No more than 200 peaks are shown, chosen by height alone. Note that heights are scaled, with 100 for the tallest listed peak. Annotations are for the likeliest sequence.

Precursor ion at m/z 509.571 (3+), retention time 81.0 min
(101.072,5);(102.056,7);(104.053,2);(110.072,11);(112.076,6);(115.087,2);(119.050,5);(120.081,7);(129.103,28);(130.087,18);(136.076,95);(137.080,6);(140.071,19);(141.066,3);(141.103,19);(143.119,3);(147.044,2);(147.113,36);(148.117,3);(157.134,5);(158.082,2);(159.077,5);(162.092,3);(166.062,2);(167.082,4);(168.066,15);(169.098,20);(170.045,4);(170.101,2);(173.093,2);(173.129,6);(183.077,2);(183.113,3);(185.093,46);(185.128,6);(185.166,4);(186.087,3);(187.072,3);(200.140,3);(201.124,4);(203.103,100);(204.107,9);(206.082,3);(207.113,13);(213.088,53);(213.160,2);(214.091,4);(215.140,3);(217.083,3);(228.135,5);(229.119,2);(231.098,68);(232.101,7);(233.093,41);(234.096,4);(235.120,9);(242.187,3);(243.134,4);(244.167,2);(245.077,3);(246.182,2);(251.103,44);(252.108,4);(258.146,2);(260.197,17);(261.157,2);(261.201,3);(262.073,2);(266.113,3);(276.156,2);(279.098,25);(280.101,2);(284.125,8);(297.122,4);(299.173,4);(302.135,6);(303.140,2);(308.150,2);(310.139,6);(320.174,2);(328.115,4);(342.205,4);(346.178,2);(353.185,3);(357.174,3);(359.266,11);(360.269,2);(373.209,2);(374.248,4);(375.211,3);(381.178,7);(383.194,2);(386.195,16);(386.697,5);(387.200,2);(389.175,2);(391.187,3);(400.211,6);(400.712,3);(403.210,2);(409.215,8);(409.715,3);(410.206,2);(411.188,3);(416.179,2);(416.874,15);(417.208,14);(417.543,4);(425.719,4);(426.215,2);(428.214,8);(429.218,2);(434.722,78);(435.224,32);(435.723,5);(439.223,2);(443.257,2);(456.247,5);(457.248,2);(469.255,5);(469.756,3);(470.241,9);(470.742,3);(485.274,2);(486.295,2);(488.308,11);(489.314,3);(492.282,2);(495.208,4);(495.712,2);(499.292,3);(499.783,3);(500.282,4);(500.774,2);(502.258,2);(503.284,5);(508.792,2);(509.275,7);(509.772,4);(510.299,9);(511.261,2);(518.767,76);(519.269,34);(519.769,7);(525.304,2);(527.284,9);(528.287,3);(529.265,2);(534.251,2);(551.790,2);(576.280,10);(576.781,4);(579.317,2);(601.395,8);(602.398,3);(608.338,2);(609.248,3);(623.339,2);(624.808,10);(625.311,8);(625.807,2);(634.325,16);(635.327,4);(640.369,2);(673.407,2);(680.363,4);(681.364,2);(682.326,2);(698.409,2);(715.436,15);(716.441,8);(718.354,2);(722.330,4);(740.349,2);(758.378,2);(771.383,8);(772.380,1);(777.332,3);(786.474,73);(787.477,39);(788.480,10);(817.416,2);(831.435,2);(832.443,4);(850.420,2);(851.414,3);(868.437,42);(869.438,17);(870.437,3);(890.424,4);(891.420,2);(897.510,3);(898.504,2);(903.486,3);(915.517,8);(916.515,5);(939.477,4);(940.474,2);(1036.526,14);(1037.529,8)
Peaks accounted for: Y immonium = 136.076, y7²⁺ = 434.722, y9²⁺ = 518.767, a2 = 251.103, y7 = 868.437, y1 = 147.113, y9²⁺+i = 519.269, y7²⁺+i = 435.224, y1-H2O = 129.103, b2 = 279.098, y1-NH3 = 130.087, y2 = 260.197, y7+i = 869.438, y6²⁺ = 386.195, y5 = 634.325, y11³⁺ = 416.874, y9 = 1036.526, y11³⁺+i = 417.208, H immonium = 110.072, y11²⁺ = 624.808, y10²⁺ = 576.280, y8²⁺ = 470.241, y9+i = 1037.529, DPA internal = 284.125, y11²⁺+i = 625.311, y6 = 771.383, PDPA internal = 381.178, E immonium = 102.056, y9²⁺+2i = 519.769, PDP internal = 310.139, Y immonium+i = 137.080, y7²⁺+2i = 435.723, y6²⁺+i = 386.697, y4 = 503.284, PHMENL internal = 722.330, a2+i = 252.108, y8 = 939.477, y5+i = 635.327, y7-H2O²⁺ = 425.719, y11³⁺+2i = 417.543, y10²⁺+i = 576.781, DPD internal = 328.115, y8²⁺+i = 470.742, y2-H2O = 242.187, y2+i = 261.201, PHMEN internal = 609.248, y7+2i = 870.437, y7-NH3 = 851.414, y1+i = 148.117, b2+i = 280.101, y8+i = 940.474, y7-H2O = 850.420, PAPH internal = 403.210, PAPHM internal = 534.251, y12²⁺ = 682.326, y6²⁺+2i = 387.200, M immonium = 104.053, y4-H2O = 485.274, y6+i = 772.380
First choice: YDPDPAPHMENLK, 0.99
PTMs: none; Matched intensity: 45%; Backbone bonds with an ion: 11 of 12; Protein's organism: Homo sapiens; Measured neutral mass: 1525.691 Da
Apparently also in the isolation window: TEANLEVLK/2 at m/z 508.79, with b2 = 231.098, b3 = 302.135, y3 = 359.266, b4 = 416.179, y4 = 488.308, b5 = 529.265, y5 = 601.395, y6 = 715.436, y7 = 786.474, y8 = 915.517

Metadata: Species: Homo sapiens. Digestion of the proteins employed trypsin. Precursors were fragmented using HCD.